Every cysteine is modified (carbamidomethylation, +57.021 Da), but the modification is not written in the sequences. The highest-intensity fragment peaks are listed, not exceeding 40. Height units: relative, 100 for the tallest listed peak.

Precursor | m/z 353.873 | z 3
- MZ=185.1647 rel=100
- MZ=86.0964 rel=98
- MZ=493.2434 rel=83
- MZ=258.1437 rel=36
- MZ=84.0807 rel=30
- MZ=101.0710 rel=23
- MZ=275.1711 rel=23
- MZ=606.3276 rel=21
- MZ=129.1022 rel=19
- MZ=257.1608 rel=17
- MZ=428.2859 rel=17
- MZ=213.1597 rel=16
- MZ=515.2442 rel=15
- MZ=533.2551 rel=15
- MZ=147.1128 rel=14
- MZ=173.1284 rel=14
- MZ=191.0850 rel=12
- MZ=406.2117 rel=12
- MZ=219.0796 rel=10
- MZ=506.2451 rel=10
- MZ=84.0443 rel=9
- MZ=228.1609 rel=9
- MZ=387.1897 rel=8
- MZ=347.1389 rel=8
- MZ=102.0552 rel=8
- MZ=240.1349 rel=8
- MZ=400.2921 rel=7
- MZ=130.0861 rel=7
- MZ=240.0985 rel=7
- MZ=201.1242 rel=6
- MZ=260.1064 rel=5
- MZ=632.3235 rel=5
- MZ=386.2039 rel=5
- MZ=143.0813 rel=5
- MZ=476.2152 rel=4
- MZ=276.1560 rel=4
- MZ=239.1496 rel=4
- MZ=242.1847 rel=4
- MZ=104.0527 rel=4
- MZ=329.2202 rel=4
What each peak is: [(84.0443, "immonium E-H2O"), (84.0807, "immonium K-NH3"), (86.0964, "immonium L/I"), (101.0710, "immonium Q"), (102.0552, "immonium E"), (129.1022, "y1-H2O"), (130.0861, "y1-NH3"), (147.1128, "y1"), (242.1847, "b2"), (258.1437, "y2-H2O"), (276.1560, "y2"), (329.2202, "b3"), (386.2039, "y3-H2O"), (387.1897, "y3-NH3"), (400.2921, "a4"), (428.2859, "b4"), (515.2442, "y4-H2O"), (533.2551, "y4"), (632.3235, "y5")]
Potential peptides:
* KLSVVEQEK 0.99
Modifications: none | Molecular formula: C46H82N12O16 | Share of listed intensity explained: 47% | Backbone bonds with an ion: 6 of 8 | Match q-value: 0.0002 | Protein match: phosphopyruvate hydratase (ENO1, A0A3Q2IEM4) | Position in protein: 204-212 | Organism: Equus caballus | Neutral mass: 1058.597 Da | Order not fixed by the main ion series: K1-L2, E6-Q7

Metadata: The biological material was derived from Equus caballus. Sample conditions: material: seminal plasma. The proteins underwent trypsin digestion. The measurements used Q Exactive HF as the mass spectrometer and HCD for fragmentation.